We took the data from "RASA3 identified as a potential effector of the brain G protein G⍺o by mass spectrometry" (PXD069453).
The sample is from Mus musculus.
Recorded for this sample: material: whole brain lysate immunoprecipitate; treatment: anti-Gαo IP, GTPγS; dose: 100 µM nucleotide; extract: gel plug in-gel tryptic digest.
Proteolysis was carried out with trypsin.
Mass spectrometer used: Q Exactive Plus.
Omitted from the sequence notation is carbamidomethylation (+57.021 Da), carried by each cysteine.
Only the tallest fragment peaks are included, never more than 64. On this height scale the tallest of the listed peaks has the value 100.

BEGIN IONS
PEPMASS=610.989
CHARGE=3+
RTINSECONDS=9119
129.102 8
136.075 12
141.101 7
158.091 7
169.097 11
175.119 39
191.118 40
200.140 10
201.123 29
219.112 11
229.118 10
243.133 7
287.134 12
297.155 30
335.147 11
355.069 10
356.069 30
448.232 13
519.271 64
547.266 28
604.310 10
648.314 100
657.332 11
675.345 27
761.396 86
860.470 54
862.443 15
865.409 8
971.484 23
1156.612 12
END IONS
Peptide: AFTGQVAPAQVLEALCR
Assignment confidence: 0.99
PTMs: only the fixed ones
Elemental formula: C80H131N23O24S
Monoisotopic mass: 1829.9458 Da
Source protein: Hydroxyacylglutathione hydrolase-like protein (Haghl, Q9DB32)
Location: 234-250
Peak annotations: {"141.101": "internal AP-CO", "158.091": "y1-NH3", "169.097": "internal AP", "175.119": "y1", "191.118": "a2", "219.112": "b2", "243.133": "internal LE", "287.134": "internal TGQ", "297.155": "internal PAQ", "335.147": "y2", "448.232": "y3", "519.271": "y4", "604.310": "b6", "648.314": "y5", "657.332": "b7-H2O", "675.345": "b7", "761.396": "y6", "860.470": "y7", "971.484": "b10", "1156.612": "y10"}